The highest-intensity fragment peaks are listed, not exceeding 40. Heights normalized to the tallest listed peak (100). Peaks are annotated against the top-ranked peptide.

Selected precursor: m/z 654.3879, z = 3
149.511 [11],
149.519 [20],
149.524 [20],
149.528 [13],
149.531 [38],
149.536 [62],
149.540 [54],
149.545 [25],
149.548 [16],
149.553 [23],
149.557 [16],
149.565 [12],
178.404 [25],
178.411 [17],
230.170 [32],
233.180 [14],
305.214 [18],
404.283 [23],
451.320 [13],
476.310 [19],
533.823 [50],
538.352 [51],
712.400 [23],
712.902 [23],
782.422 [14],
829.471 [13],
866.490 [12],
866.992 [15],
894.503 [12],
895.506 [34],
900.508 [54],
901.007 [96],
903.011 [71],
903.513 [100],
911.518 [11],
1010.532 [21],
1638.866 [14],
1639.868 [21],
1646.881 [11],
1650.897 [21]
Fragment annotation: y1 +K[TMTpro] (451.320), y2 +S (538.352), y4 +ED (782.422), y5 +L (895.506), y6 +D (1010.532), b1 +[TMTpro]-V (404.283), b3++ +K[TMTpro]D (476.310), b4++ +D (533.823), b7++ +LED (712.400), intact tag (305.214), b7++ 13C (712.902)
Ranked matches: {"[TMTpro]-VK[TMTpro]DDLEDSK[TMTpro]": 0.90}
Calculated monoisotopic mass: 1960.1299 Da
Error: +6.1 ppm
Matched intensity: 25%
Backbone bonds with an ion: 6 of 8
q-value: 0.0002
Protein's organism: Homo sapiens
Neutral mass: 1960.142 Da

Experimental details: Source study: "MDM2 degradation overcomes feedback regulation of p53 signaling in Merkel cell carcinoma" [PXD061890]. Source species: Homo sapiens. The digesting enzyme was trypsin. The measurements used Orbitrap Fusion Lumos as the mass spectrometer and HCD for fragmentation.